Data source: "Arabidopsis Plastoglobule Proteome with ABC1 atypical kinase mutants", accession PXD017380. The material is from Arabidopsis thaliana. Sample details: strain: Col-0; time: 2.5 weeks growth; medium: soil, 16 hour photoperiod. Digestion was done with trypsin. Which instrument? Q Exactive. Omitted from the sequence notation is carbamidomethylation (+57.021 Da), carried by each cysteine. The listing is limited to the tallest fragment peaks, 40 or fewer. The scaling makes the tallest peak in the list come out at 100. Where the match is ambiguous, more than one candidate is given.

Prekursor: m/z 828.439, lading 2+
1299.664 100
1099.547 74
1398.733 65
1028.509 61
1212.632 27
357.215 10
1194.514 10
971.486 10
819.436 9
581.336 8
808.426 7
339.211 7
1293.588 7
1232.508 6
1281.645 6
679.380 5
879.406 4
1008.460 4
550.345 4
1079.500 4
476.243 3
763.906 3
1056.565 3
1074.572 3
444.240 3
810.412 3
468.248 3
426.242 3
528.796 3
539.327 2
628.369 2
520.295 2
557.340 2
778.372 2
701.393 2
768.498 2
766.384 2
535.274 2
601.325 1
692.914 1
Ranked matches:
  EKVSLAGYEEYIVR (firm, 99%)
Modified residues: none
Elemental formula: C75H118N18O24
Calculated monoisotopic mass: 1654.8566 Da
Share of listed intensity explained: 79%
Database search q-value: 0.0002
Protein match: Ketol-acid reductoisomerase, chloroplastic (At3g58610, Q05758)
Residues: 90-103
Observed mass: 1654.863 Da
Order taken from the database: E1-K2, E10-R14
Annotated peaks:
  1299.664 y11+
  1099.547 y9+
  1398.733 y12+
  1028.509 y8+
  1212.632 y10+
  357.215 b3+
  971.486 y7+
  819.436 precursor-H2O++
  808.426 y6+
  1281.645 y11-H2O+
  679.380 y5+
  628.369 b6+